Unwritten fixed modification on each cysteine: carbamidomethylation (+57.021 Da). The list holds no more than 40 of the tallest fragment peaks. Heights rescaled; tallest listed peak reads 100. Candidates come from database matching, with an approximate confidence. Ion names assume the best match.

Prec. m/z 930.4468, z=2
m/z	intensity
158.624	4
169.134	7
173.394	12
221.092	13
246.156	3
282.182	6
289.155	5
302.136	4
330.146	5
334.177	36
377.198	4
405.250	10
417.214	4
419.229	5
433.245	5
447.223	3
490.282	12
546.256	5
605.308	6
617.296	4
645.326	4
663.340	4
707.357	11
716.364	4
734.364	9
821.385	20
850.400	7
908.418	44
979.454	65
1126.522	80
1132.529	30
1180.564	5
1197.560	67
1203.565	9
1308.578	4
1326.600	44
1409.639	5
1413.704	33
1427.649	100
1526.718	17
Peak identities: y2 = 246.156, y3 = 377.198, y4 = 490.282, y5 = 605.308, y7 = 821.385, y8 = 908.418, y9 = 979.454, y11 = 1197.560, y12 = 1326.600, y13 = 1427.649, y14 = 1526.718, b2 = 221.092, b3 = 334.177, b4 = 433.245, b6 = 663.340, y13-H2O = 1409.639, b6-H2O = 645.326, b7-H2O = 716.364, a4 = 405.250, int. TEA = 302.136
Leading candidate: YGLVTEAFASSEDLMAR [very high]
Backbone bonds with an ion: 12 of 16; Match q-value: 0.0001; Taxon: Ferrimicrobium acidiphilum; Precursor neutral mass: 1858.879 Da; Residues the ladder does not order: Y1-G2, A7-F8, S11-E12, A16-R17

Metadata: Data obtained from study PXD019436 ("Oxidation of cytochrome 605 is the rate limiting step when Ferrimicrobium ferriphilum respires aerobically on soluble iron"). Sampled organism(s): Ferrimicrobium acidiphilum DSM 19497. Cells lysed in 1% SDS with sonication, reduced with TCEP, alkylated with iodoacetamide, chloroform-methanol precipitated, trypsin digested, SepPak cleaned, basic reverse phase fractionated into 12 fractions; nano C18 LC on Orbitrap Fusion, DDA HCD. Sample details: run type: fraction series; strain: DSM 19497; material: cells; fraction: basic reverse phase fraction 11. The enzyme used for digestion was trypsin. Precursors were fragmented using HCD; instrument: Orbitrap Fusion.